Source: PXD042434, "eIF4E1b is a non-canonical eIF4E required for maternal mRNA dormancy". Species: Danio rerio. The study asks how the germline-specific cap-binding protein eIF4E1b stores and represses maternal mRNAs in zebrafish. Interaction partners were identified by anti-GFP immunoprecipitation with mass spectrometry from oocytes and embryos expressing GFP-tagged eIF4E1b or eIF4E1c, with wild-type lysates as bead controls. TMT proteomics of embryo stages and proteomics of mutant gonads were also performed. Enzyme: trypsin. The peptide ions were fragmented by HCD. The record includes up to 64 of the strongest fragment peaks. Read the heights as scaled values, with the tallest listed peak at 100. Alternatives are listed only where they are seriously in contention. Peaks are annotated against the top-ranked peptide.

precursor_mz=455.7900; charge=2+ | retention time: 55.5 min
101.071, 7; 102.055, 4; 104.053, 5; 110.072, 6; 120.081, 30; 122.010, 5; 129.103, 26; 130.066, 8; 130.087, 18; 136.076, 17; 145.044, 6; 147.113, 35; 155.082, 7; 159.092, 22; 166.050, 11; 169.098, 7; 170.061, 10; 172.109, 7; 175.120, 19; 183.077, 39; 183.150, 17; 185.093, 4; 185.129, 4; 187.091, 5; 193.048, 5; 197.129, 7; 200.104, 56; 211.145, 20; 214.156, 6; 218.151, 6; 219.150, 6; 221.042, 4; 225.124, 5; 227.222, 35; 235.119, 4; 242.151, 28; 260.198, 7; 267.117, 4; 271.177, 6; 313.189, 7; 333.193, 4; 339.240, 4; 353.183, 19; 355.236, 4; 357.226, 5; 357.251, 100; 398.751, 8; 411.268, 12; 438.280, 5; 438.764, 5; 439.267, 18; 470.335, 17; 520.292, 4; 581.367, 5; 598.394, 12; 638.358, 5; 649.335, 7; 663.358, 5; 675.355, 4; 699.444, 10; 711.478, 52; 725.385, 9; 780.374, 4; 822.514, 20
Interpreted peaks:
| m/z | ion |
|---|---|
| 147.113 | y(1) |
| 260.198 | y(2) |
| 357.251 | y(3) |
| 470.335 | y(4) |
| 598.394 | y(5) |
| 711.478 | y(6) |
| 200.104 | b(2) |
| 313.189 | b(3) |
| 129.103 | y(1)-H2O |
| 130.087 | y(1)-NH3 |
| 339.240 | y(3)-H2O |
| 581.367 | y(5)-NH3 |
| 822.514 | y(7)-NH3 |
| 183.077 | b(2)-NH3 |
| 172.109 | a(2) |
| 183.150 | internal IP-CO |
| 211.145 | internal IP |
| 214.156 | internal QL-CO |
| 242.151 | internal QL |
| 355.236 | internal LQI |
| 101.071 | Q immonium |
Putative peptide: AQLQIPIK (confidence 99%)
Modified residues: none
Precursor error: +0.8 ppm
Cleavages seen: 6 of 7
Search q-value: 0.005
Precursor neutral mass: 909.565 Da
Specificity: one end was not made by the enzyme
Order not shown by the fragments: A1-Q2